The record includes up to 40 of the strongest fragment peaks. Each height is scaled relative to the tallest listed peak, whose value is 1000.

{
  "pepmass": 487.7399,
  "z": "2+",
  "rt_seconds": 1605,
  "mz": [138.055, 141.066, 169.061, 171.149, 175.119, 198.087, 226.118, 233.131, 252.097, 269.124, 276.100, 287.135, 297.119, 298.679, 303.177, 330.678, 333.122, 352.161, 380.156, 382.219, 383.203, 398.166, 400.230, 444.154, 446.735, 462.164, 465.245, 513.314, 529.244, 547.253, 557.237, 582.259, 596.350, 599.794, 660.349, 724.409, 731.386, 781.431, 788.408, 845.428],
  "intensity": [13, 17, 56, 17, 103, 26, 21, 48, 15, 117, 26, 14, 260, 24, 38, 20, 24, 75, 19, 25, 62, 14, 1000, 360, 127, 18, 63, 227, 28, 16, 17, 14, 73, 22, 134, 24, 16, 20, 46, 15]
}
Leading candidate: EGGAM[+15.9949]IPQR
Assignment confidence: 99%
Alternative assignments: -
Molecular formula: C39H67N13O14S
Calculated mass: 973.4651 Da
Protein match: S-adenosylmethionine synthase (METM, A8HYU5)
Protein positions: 182-190
Taxon: Chlamydomonas reinhardtii
Interpreted peaks:
* 400.230 = y3
* 444.154 = b5-H2O
* 297.119 = b4-H2O
* 513.314 = y4
* 660.349 = y5
* 175.119 = y1
* 596.350 = y5-CH4SO
* 383.203 = y3-NH3
* 169.061 = b2-H2O
* 788.408 = y7
* 303.177 = y2
* 276.100 = int(GAM[+15.9949])
* 382.219 = y3-H2O
* 298.679 = y5-CH4SO²⁺
* 333.122 = int(GGAM[+15.9949])
* 724.409 = y7-CH4SO
* 226.118 = int(PQ)
* 781.431 = y8-CH4SO
* 330.678 = y5²⁺
* 462.164 = b5
* 557.237 = b6-H2O
* 731.386 = y6
* 845.428 = y8
* 398.166 = b5-CH4SO

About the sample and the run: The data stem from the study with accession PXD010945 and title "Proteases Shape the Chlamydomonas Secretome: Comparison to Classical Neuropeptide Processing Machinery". Organism of origin: Chlamydomonas reinhardtii. Digestion protease: trypsin. MS instrument: Orbitrap Fusion.